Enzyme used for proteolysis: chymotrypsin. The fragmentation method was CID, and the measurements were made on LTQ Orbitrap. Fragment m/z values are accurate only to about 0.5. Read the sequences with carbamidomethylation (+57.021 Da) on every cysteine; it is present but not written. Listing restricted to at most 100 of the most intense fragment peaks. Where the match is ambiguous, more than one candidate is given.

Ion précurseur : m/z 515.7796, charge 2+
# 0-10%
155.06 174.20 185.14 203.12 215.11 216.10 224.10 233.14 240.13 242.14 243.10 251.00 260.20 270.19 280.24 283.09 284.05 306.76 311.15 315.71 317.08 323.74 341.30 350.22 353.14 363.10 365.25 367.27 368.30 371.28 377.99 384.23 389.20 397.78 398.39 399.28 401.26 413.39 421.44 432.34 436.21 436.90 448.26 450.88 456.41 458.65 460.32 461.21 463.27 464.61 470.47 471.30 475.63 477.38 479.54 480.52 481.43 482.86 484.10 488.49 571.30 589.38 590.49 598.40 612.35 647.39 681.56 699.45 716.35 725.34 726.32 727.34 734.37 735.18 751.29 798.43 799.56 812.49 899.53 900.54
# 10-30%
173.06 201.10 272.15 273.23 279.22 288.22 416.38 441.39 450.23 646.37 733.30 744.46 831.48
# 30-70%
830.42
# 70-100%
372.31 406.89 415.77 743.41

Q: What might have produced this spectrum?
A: SLSPGERATL (confidence 0.99)

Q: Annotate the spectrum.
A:
| m/z | ion |
|---|---|
| 415.77 | y8++ |
| 406.89 | y8-H2O++ |
| 743.41 | y7+ |
| 372.31 | y7++ |
| 830.42 | y8+ |
| 744.46 | y7+ M+1 |
| 831.48 | y8+ M+1 |
| 288.22 | b3+ |
| 646.37 | y6+ |
| 441.39 | b9-H2O++ |
| 173.06 | a2+ |
| 201.10 | b2+ |
| 450.23 | b9++ |
| 589.38 | y5+ |
| 460.32 | y4+ |
| 899.53 | b9+ |
| 270.19 | b3-H2O+ |
| 812.49 | y8-H2O+ |
| 798.43 | b8+ |
| 725.34 | y7-H2O+ |
| 699.45 | a7+ |
| 647.39 | y6+ M+1 |
| 727.34 | b7+ |
| 799.56 | b8+ M+1 |
| 233.14 | y2+ |
| 590.49 | y5+ M+1 |
| 461.21 | y4+ M+1 |
| 900.54 | b9+ M+1 |
| 726.32 | y7-H2O+ M+1 |

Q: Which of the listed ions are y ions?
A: y2, y4, y5, y6, y7 and y8.

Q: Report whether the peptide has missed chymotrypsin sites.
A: Missed cleavages: 1; C-terminal to L2.

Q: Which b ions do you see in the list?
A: b2, b3, b7, b8 and b9.

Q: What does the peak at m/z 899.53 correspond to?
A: It is b9+ at m/z 899.53: the first 9 residues (SLSPGERAT), charge 1+.